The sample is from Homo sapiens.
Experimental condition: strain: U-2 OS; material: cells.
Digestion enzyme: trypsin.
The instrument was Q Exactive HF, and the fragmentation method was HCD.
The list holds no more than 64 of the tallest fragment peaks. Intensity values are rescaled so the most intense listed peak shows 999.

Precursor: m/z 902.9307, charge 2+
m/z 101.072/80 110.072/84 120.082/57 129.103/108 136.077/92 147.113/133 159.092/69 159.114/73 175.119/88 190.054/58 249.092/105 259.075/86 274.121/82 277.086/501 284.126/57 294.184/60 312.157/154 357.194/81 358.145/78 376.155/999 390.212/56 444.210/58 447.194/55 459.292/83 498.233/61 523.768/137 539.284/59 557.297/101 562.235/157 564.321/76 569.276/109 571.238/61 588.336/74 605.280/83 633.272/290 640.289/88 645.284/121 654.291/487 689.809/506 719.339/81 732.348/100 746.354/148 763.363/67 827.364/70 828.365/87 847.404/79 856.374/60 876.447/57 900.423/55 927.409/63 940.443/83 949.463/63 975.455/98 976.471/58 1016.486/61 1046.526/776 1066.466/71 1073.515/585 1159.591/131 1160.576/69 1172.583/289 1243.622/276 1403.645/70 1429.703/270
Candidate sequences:
* M(ox)EVWAVGDPSEEQLAK (99%)
Modifications: oxidation on M1
Error: +6.6 ppm
Share of listed intensity explained: 52%
Bond coverage: 9 of 15
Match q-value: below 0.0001
Species: Homo sapiens
Precursor neutral mass: 1803.847 Da
Residues the ladder does not order: M1-E2, D8-E11, Q13-A15
Peak annotations:
b(3) 376.155
y(10) 1073.515
b(2) 277.086
b(5) 633.272
y(11) 1172.583
y(12) 1243.622
y(13) 1429.703
b(4) 562.235
b(3)-CH4SO 312.157
y(1) 147.113
b(5)-CH4SO 569.276
y(1)-H2O 129.103
a(2) 249.092
b(6) 732.348
b(2)-H2O 259.075
y(4) 459.292
a(5) 605.280
VWA internal 357.194
Imm-Q 101.072
b(3)-H2O 358.145
y(5) 588.336
Imm-W 159.092
PSEEQ internal 571.238
y(9) 1016.486
b(4)-CH4SO 498.233